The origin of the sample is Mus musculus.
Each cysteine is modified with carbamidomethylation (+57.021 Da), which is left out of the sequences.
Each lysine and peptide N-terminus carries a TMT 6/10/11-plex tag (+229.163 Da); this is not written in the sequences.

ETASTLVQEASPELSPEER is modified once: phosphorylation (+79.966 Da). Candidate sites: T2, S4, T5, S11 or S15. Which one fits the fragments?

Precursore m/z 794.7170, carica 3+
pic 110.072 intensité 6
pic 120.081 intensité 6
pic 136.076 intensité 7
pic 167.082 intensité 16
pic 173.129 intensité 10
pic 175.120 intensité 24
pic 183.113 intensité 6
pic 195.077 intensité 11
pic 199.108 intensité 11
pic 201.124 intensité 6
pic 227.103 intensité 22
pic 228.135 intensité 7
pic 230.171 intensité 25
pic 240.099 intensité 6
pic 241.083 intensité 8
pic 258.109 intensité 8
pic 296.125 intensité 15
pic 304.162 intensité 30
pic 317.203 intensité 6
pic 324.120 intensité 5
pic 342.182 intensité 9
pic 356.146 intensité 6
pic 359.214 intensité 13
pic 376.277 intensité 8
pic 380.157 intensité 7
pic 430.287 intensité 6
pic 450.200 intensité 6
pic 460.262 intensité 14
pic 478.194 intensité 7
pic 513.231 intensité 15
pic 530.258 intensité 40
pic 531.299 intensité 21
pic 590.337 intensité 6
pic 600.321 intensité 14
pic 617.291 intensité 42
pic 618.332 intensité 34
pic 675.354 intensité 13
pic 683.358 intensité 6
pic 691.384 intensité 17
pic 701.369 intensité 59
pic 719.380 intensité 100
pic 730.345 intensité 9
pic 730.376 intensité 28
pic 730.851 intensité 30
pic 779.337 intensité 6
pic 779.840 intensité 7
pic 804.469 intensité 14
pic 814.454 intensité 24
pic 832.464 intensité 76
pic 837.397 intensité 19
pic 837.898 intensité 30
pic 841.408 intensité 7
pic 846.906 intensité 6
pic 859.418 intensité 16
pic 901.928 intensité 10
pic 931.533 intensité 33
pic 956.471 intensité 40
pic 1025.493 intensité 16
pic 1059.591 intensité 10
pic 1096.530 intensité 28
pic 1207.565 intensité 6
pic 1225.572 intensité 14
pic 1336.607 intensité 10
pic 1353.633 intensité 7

y5 at 617.291, y6 at 730.376 and y8 at 956.471 can be explained by S11 but not by S15. Modification at S11 explains b5 at 719.380, b6 at 832.464 and b7 at 931.533; modification at T5 does not. Looking at b4 at 618.332, b5 at 719.380 and b6 at 832.464, the match is with S11, not with S4. Assigned site S11: ETASTLVQEAS(ph)PELSPEER.

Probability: 0.99
Annotation:
* 719.380 = b5
* 832.464 = b6
* 701.369 = b5-H2O
* 617.291 = y5
* 956.471 = y8
* 530.258 = y4
* 618.332 = b4
* 931.533 = b7
* 304.162 = y2
* 1096.530 = y10-H3PO4
* 730.376 = y6
* 230.171 = cleaved tag
* 175.120 = y1
* 814.454 = b6-H2O
* 227.103 = int PE
* 531.299 = b3
* 691.384 = a5
* 1025.493 = y9-H3PO4
* 859.418 = y7
* 513.231 = y4-NH3
* 804.469 = a6
* 1225.572 = y11-H3PO4
* 460.262 = b2
* 600.321 = b4-H2O
* 359.214 = b1
* 199.108 = int PE-CO
* 173.129 = int LS-CO
* 1059.591 = b8
* 258.109 = int QE
* 228.135 = int VQ
* 841.408 = y7-H2O
* 1353.633 = y12-H3PO4
* 201.124 = int LS
* 183.113 = int LS-H2O
* 356.146 = int PEE
* 240.099 = int QE-H2O
* 590.337 = a4